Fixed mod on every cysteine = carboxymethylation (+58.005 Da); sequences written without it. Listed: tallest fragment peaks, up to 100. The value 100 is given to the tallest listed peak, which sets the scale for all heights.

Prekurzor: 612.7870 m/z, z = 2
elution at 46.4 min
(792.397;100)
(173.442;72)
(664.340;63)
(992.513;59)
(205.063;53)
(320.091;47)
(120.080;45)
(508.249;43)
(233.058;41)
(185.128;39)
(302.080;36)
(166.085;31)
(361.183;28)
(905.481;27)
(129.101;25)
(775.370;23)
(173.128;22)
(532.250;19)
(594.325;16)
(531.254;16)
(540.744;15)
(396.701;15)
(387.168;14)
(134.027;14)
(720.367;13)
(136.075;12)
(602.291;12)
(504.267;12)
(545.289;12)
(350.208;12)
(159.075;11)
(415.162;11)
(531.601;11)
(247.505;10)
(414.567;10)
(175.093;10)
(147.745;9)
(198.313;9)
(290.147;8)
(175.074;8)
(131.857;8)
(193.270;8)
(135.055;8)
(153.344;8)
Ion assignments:
y6	792.397
y5	664.340
y8	992.513
a2	205.063
b3	320.091
Imm-F	120.080
y4	508.249
b2	233.058
b3-H2O	302.080
y3	361.183
y7	905.481
y6-NH3	775.370
y6++	396.701
a1	134.027
internal-AS	159.075
b4-H2O	415.162
Putative peptide: CASLQK(fo)FGER (low) / CASIQK(fo)FGER (low)

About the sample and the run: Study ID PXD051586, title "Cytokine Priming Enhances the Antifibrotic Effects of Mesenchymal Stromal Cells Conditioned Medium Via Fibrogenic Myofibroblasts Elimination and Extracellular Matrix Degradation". The sample is from Homo sapiens. enzyme=trypsin. Instrument for these spectra: Orbitrap Fusion.